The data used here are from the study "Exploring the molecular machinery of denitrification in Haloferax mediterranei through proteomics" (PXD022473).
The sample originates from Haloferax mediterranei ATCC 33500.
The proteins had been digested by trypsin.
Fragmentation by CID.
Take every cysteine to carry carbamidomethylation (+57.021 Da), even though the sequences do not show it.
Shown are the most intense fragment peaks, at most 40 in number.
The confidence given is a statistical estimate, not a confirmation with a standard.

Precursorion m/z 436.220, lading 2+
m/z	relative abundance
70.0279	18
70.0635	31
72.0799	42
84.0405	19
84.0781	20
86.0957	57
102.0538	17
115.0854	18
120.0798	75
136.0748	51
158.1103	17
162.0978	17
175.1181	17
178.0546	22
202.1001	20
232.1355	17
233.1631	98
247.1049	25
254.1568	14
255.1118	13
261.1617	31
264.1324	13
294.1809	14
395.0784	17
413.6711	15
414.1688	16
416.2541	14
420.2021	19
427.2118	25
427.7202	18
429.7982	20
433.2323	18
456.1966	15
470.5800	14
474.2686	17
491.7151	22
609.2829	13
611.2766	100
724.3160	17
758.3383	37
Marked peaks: y1 = 175.1181; y5 = 611.2766; y6 = 758.3383; b2 = 261.1617; a2 = 233.1631; parent-H2O 2+ = 427.2118; immonium L/I = 86.0957; immonium E = 102.0538; immonium F = 120.0798; immonium Y = 136.0748
Proposed sequence: LFSEYGR (85%)
Mods: none
Calculated mass: 870.4236 Da
Intensity explained: 48%
Cleavages seen: 3 of 6
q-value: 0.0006
Protein match: ABC transporter ATP-binding protein (mdlB, I3R1V2)
Protein positions: 24-30
Protein's organism: Haloferax mediterranei
Residues the ladder does not order: S3-G6